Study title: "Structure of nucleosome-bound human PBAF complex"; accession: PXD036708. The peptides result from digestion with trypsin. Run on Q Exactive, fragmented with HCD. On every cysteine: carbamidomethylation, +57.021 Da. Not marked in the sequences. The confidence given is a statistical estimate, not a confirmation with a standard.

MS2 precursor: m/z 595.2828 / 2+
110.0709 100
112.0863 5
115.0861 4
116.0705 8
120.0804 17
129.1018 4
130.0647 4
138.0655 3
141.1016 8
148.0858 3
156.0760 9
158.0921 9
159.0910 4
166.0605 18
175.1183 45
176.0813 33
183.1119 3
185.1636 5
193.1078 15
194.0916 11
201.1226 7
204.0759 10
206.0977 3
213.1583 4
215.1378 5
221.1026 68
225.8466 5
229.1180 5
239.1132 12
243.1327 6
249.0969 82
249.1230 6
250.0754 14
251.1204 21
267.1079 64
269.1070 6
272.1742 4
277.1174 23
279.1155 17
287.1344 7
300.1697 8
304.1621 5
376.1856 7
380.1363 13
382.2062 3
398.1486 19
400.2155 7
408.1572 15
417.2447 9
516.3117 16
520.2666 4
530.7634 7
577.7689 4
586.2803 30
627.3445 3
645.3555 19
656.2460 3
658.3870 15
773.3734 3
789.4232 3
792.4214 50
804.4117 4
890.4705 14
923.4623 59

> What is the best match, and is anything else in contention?
EHMFEVLER 99%

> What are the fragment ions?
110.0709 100 imm H
112.0863 5 imm R-NH3
115.0861 4 none
116.0705 8 none
120.0804 17 imm F
129.1018 4 none
130.0647 4 none
138.0655 3 none
141.1016 8 none
148.0858 3 none
156.0760 9 none
158.0921 9 y1-NH3
159.0910 4 none
166.0605 18 none
175.1183 45 y1
176.0813 33 none
183.1119 3 none
185.1636 5 internal VL-CO
193.1078 15 none
194.0916 11 none
201.1226 7 internal EV-CO
204.0759 10 none
206.0977 3 none
213.1583 4 internal VL
215.1378 5 internal LE-CO
221.1026 68 none
225.8466 5 none
229.1180 5 internal EV
239.1132 12 a2
243.1327 6 internal LE
249.0969 82 b2-H2O
249.1230 6 internal FE-CO
250.0754 14 none
251.1204 21 internal MF-CO
267.1079 64 b2
269.1070 6 internal HM
272.1742 4 none
277.1174 23 internal FE
279.1155 17 internal MF
287.1344 7 y2-NH3
300.1697 8 none
304.1621 5 y2
376.1856 7 internal FEV
380.1363 13 b3-H2O
382.2062 3 none
398.1486 19 b3
400.2155 7 y3-NH3
408.1572 15 internal MFE
417.2447 9 y3
516.3117 16 y4
520.2666 4 none
530.7634 7 y8(2+)
577.7689 4 none
586.2803 30 prec-H2O(2+)
627.3445 3 y5-H2O
645.3555 19 y5
656.2460 3 b5-H2O
658.3870 15 none
773.3734 3 none
789.4232 3 none
792.4214 50 y6
804.4117 4 none
890.4705 14 none
923.4623 59 y7

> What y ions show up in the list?
y1, y2, y3, y4, y5, y6, y7 and y8.

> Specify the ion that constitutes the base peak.
The peak at m/z 110.0709 is the ion imm H, which here means the immonium ion of histidine.